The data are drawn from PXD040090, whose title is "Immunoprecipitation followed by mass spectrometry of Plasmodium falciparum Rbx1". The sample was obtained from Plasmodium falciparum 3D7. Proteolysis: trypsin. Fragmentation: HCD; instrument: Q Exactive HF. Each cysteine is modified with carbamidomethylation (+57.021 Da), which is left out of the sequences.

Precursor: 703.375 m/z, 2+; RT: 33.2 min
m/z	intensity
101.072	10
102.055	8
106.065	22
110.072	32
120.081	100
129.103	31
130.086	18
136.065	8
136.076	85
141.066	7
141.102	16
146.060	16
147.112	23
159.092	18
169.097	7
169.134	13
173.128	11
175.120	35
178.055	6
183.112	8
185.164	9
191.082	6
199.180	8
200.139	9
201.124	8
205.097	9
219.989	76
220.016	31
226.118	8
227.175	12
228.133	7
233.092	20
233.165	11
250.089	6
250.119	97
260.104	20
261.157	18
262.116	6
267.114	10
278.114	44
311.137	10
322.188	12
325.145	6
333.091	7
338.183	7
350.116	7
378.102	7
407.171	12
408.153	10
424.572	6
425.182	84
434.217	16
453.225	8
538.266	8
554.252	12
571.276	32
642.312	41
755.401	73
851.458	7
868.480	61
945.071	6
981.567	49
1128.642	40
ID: NYFLILAHMQR (0.99)
Mods: none | Bond coverage: 8 of 10 | Protein match: Translocation protein SEC63, putative (PF3D7_1318800, Q8IEC8) | Organism: Plasmodium falciparum | Order not shown by the fragments: N1-Y2, M9-Q10
Fragment matches: y1 at 175.120; y3 at 434.217; y4 at 571.276; y5 at 642.312; y6 at 755.401; y7 at 868.480; y8 at 981.567; y9 at 1128.642; b2 at 278.114; b3 at 425.182; b4 at 538.266; y4-NH3 at 554.252; y7-NH3 at 851.458; b2-H2O at 260.104; b3-H2O at 407.171; b3-NH3 at 408.153; a2 at 250.119; int LI-CO at 199.180; int LI at 227.175; int FL-CO at 233.165; int FL at 261.157; int YF at 311.137; int LAH at 322.188; int LAHM at 453.225; imm(Q) at 101.072; imm(H) at 110.072; imm(F) at 120.081; imm(Y) at 136.076